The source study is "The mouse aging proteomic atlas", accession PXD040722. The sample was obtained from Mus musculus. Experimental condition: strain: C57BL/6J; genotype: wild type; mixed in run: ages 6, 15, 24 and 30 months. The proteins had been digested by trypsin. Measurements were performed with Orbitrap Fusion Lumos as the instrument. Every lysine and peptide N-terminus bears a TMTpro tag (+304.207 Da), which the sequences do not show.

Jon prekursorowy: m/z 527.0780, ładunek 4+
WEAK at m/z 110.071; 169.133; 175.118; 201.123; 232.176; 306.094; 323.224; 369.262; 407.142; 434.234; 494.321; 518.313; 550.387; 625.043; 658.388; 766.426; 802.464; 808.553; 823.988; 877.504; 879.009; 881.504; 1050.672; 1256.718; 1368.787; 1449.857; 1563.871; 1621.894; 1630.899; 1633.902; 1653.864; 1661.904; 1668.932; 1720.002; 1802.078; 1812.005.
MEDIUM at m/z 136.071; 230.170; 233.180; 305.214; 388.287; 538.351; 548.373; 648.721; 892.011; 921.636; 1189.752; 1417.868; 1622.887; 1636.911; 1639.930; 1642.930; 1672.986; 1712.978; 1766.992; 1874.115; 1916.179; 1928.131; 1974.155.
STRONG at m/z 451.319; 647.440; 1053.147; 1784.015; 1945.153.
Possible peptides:
- KALERPYTSK | 0.90
PTMs: only the fixed ones
Calculated monoisotopic mass: 2104.2826 Da
Precursor mass error: +0.1 ppm
Intensity explained: 28%
Cleavages seen: 7 of 9
Protein match: N-acetylneuraminate-9-phosphate synthase (Nans, Q99J77)
Residues: 65-74
Precursor neutral mass: 2104.283 Da
Stretches of unproven order: R5-P6, Y7-T8
Fragment matches: 451.319 (y1); 538.351 (y2); 802.464 (y4); 1368.787 (y9); 369.262 (b1^2+); 808.553 (b2); 921.636 (b3); 1050.672 (b4); 881.504 (y5-18); 1189.752 (b5-17); 1053.147 (prec^2+); 305.214 (whole tag)